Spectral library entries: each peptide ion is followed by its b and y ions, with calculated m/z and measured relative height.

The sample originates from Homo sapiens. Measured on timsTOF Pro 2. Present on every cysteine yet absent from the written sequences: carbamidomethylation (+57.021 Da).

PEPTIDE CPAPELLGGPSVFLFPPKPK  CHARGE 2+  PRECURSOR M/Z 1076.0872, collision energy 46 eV
329.1278 : 749 b3 | 469.3133 : 789 y4 | 555.2231 : 657 b5 | 566.3661 : 999 y5 | 668.3073 : 841 b6 | 713.4344 : 486 y6 | 781.3913 : 329 b7 | 838.4128 : 552 b8 | 895.4342 : 526 b9 | 1256.7401 : 315 y11 |
1370.7831 : 697 y13 | 1585.8083 : 592 b15

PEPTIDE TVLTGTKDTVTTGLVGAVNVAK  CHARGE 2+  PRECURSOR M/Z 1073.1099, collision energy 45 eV
431.2613 : 134 y4 | 573.3243 : 621 b6 | 701.4192 : 597 b7 | 816.4462 : 999 b8 | 927.5622 : 621 y10 | 1016.5623 : 268 b10 | 1028.6099 : 146 y11 | 1129.6576 : 146 y12 | 1388.7632 : 646 b14 | 1444.8005 : 280 y15 |
1487.8315 : 195 b15 | 1544.8530 : 317 b16

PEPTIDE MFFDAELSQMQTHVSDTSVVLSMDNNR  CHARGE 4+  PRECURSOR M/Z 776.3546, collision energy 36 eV
403.2048 : 207 y3 | 425.1978 : 400 y7 2+ | 518.2318 : 442 y4 | 541.2115 : 999 b4 | 612.2487 : 435 b5 | 649.2722 : 342 y5 | 736.3043 : 928 y6 | 741.2913 : 407 b6 | 768.8698 : 564 y14 2+ | 783.8394 : 321 b13 2+ |
849.3883 : 599 y7 | 854.3753 : 143 b7 | 948.4567 : 685 y8 | 984.9269 : 385 b17 2+ | 1028.4430 : 878 b18 2+ | 1069.4659 : 78 b9 | 1125.0179 : 628 y20 2+ | 1127.5114 : 414 b20 2+ | 1200.5063 : 364 b10 | 1246.0812 : 414 y22 2+

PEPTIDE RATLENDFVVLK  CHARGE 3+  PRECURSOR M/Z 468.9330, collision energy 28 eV
329.1932 : 635 b3 | 359.2653 : 567 y3 | 442.2773 : 999 b4 | 458.3337 : 851 y4 | 571.3198 : 837 b5 | 605.4021 : 810 y5 | 685.3628 : 432 b6 | 720.4291 : 554 y6 | 800.3897 : 635 b7 | 834.4720 : 607 y7 |
947.4581 : 635 b8

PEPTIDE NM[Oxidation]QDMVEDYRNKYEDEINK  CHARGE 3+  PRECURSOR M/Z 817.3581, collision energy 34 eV
262.0856 : 226 b2 | 390.1442 : 628 b3 | 503.2824 : 210 y4 | 505.1711 : 338 b4 | 618.3093 : 483 y5 | 636.2116 : 653 b5 | 735.2800 : 306 b6 | 736.3624 : 354 y11 2+ | 770.8296 : 838 b12 2+ | 793.8759 : 999 y12 2+ |
858.3972 : 540 y13 2+ | 907.9314 : 427 y14 2+ | 910.4153 : 370 y7 | 973.4517 : 500 y15 2+ | 974.3960 : 419 b15 2+ | 979.3495 : 403 b8 | 1030.9651 : 572 y16 2+ | 1094.9944 : 459 y17 2+ | 1095.4594 : 628 b17 2+ | 1152.4808 : 387 b18 2+

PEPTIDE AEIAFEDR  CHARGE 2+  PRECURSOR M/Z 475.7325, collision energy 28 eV
290.1459 : 130 y2 | 314.1711 : 121 b3 | 385.2082 : 60 b4 | 419.1885 : 207 y3 | 566.2569 : 507 y4 | 637.2940 : 999 y5 | 750.3781 : 428 y6 | 879.4207 : 154 y7

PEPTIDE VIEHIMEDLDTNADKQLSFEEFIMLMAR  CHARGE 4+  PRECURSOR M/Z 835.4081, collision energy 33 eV
367.7062 : 964 y6 2+ | 377.1966 : 353 y3 | 490.2806 : 844 y4 | 540.7733 : 568 b9 2+ | 592.3453 : 77 b5 | 598.2868 : 646 b10 2+ | 621.3211 : 973 y5 | 643.8172 : 551 y10 2+ | 648.8107 : 663 b11 2+ | 723.3858 : 913 b6 |
734.4052 : 999 y6 | 852.4284 : 388 b7 | 881.4736 : 353 y7 | 926.9409 : 439 b16 2+ | 967.4553 : 336 b8 | 983.4830 : 810 b17 2+ | 1010.5162 : 896 y8 | 1026.9989 : 456 b18 2+ | 1080.5394 : 388 b9 | 1100.5332 : 577 b19 2+ |
1139.5587 : 284 y9 | 1165.0544 : 267 b20 2+ | 1229.5758 : 370 b21 2+ | 1244.0984 : 353 y21 2+ | 1286.6272 : 766 y10 | 1296.6140 : 612 b11 | 1303.1100 : 723 b22 2+ | 1359.6520 : 370 b23 2+ | 1373.6592 : 190 y11 | 1425.1722 : 534 b24 2+

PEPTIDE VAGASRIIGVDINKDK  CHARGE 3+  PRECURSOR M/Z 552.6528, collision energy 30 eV
262.1397 : 751 y2 | 386.2034 : 555 b5 | 390.2347 : 435 y3 | 444.7429 : 598 y8 2+ | 504.2776 : 452 y4 | 520.2984 : 692 b11 2+ | 617.3617 : 470 y5 | 655.3886 : 128 b7 | 679.3936 : 649 y12 2+ | 714.9121 : 726 y13 2+ |
732.3887 : 598 y6 | 743.4229 : 999 y14 2+ | 768.4727 : 393 b8 | 778.9414 : 973 y15 2+ | 825.4941 : 410 b9 | 831.4570 : 111 y7 | 888.4785 : 393 y8 | 924.5625 : 239 b10 | 1001.5626 : 179 y9 | 1039.5895 : 205 b11 |
1114.6466 : 196 y10

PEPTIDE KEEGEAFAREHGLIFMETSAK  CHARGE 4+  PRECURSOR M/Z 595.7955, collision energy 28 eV
305.1819 : 792 y3 | 333.6600 : 500 y6 2+ | 406.2296 : 538 y4 | 407.1942 : 922 y7 2+ | 463.7362 : 77 y8 2+ | 535.2722 : 653 y5 | 574.2725 : 469 b10 2+ | 642.8020 : 469 b11 2+ | 644.2886 : 261 b6 | 666.3127 : 622 y6 |
671.3127 : 692 b12 2+ | 727.8548 : 561 b13 2+ | 759.8903 : 500 y13 2+ | 784.3968 : 999 b14 2+ | 791.3570 : 346 b7 | 795.4089 : 669 y14 2+ | 813.3811 : 868 y7 | 857.9310 : 92 b15 2+ | 926.4652 : 415 y8 | 987.9725 : 77 b17 2+ |
1096.5707 : 85 y10

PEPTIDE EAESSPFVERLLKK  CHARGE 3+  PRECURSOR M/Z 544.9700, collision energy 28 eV
329.2421 : 330 y5 2+ | 388.2918 : 42 y3 | 393.7634 : 343 y6 2+ | 443.2976 : 262 y7 2+ | 501.3759 : 288 y4 | 516.8318 : 356 y8 2+ | 565.3582 : 483 y9 2+ | 608.8743 : 525 y10 2+ | 652.3903 : 999 y11 2+ | 657.4770 : 258 y5 |
716.9116 : 538 y12 2+ | 752.4301 : 229 y13 2+ | 786.5196 : 110 y6 | 885.5880 : 195 y7

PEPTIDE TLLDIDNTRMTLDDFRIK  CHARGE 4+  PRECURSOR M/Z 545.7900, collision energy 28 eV
563.3664 : 285 y4 | 678.3933 : 450 y5 | 755.3958 : 527 y12 2+ | 793.4203 : 428 y6 | 812.9092 : 790 y13 2+ | 869.4512 : 999 y14 2+ | 906.5043 : 494 y7 | 926.9647 : 527 y15 2+

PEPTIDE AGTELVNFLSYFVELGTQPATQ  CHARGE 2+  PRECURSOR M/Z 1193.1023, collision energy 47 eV
416.2140 : 666 y4 | 571.3086 : 799 b6 | 702.3417 : 716 y7 | 945.5040 : 633 b9 | 1032.5360 : 999 b10 | 1043.5367 : 766 y10 | 1441.7362 : 866 b13

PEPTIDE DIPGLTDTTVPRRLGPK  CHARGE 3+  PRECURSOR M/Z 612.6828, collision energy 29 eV
512.3247 : 230 y9 2+ | 562.8486 : 288 y10 2+ | 620.3621 : 465 y11 2+ | 670.8859 : 377 y12 2+ | 727.4279 : 273 y13 2+ | 755.9387 : 788 y14 2+ | 796.9414 : 38 b15 2+ | 804.4650 : 999 y15 2+